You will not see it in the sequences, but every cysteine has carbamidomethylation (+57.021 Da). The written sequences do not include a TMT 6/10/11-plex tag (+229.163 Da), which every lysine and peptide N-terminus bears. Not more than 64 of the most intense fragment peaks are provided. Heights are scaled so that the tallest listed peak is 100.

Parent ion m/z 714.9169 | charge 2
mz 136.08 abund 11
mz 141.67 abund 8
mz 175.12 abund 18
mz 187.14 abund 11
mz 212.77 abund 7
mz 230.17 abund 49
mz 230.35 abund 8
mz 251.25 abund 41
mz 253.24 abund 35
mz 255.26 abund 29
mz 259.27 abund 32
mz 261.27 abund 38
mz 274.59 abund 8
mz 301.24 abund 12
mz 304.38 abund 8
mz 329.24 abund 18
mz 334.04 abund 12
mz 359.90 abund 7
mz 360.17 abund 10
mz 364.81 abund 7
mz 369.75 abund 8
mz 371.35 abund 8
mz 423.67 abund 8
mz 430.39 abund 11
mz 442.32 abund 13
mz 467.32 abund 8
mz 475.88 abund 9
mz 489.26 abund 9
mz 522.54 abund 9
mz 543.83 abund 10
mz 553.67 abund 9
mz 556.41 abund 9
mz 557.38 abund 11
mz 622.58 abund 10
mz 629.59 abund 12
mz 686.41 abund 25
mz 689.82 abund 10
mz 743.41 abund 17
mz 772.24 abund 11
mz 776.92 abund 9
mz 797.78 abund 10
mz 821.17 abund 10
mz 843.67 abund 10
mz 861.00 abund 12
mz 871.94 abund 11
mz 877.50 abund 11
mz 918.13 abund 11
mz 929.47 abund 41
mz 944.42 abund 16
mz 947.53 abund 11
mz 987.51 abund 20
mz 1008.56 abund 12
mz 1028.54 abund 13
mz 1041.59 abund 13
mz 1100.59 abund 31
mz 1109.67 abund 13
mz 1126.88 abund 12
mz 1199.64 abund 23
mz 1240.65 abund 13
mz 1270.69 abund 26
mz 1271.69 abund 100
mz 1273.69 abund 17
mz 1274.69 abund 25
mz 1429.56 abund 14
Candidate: VLGEDEGVILR
Reliability: 0.99
Modifications: only the fixed ones
Theoretical neutral mass: 1427.8187 Da
Precursor error: +0.4 ppm
Intensity explained: 25%
Bonds covered: 7 of 10
Neutral mass: 1427.819 Da
Peak identities:
mz 136.08 abund 11 unknown
mz 141.67 abund 8 unknown
mz 175.12 abund 18 y1
mz 187.14 abund 11 unknown
mz 212.77 abund 7 unknown
mz 230.17 abund 49 tag ion
mz 230.35 abund 8 unknown
mz 251.25 abund 41 unknown
mz 253.24 abund 35 unknown
mz 255.26 abund 29 unknown
mz 259.27 abund 32 unknown
mz 261.27 abund 38 unknown
mz 274.59 abund 8 unknown
mz 301.24 abund 12 a1
mz 304.38 abund 8 unknown
mz 329.24 abund 18 b1
mz 334.04 abund 12 unknown
mz 359.90 abund 7 unknown
mz 360.17 abund 10 unknown
mz 364.81 abund 7 unknown
mz 369.75 abund 8 unknown
mz 371.35 abund 8 unknown
mz 423.67 abund 8 unknown
mz 430.39 abund 11 unknown
mz 442.32 abund 13 b2
mz 467.32 abund 8 unknown
mz 475.88 abund 9 unknown
mz 489.26 abund 9 unknown
mz 522.54 abund 9 unknown
mz 543.83 abund 10 unknown
mz 553.67 abund 9 unknown
mz 556.41 abund 9 unknown
mz 557.38 abund 11 y5
mz 622.58 abund 10 unknown
mz 629.59 abund 12 unknown
mz 686.41 abund 25 y6
mz 689.82 abund 10 unknown
mz 743.41 abund 17 b5
mz 772.24 abund 11 unknown
mz 776.92 abund 9 unknown
mz 797.78 abund 10 unknown
mz 821.17 abund 10 unknown
mz 843.67 abund 10 unknown
mz 861.00 abund 12 unknown
mz 871.94 abund 11 unknown
mz 877.50 abund 11 unknown
mz 918.13 abund 11 unknown
mz 929.47 abund 41 b7
mz 944.42 abund 16 unknown
mz 947.53 abund 11 unknown
mz 987.51 abund 20 y9
mz 1008.56 abund 12 unknown
mz 1028.54 abund 13 b8
mz 1041.59 abund 13 unknown
mz 1100.59 abund 31 y10
mz 1109.67 abund 13 unknown
mz 1126.88 abund 12 unknown
mz 1199.64 abund 23 unknown
mz 1240.65 abund 13 unknown
mz 1270.69 abund 26 unknown
mz 1271.69 abund 100 unknown
mz 1273.69 abund 17 unknown
mz 1274.69 abund 25 unknown
mz 1429.56 abund 14 unknown

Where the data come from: The sample was taken from Mytilus galloprovincialis. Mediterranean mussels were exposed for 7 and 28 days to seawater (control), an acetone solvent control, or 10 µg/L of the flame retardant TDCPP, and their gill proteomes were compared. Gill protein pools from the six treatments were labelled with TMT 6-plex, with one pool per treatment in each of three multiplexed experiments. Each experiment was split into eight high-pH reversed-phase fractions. Conditions of this sample: run type: fraction series; material: gills; mixed conditions: control, solvent control (acetone) and TDCPP 10 µg/L at 7 and 28 days; extract: high pH reversed-phase peptide fraction; fraction: fraction 2. The protease here was trypsin. The experiment used LTQ Orbitrap Elite as its mass spectrometer.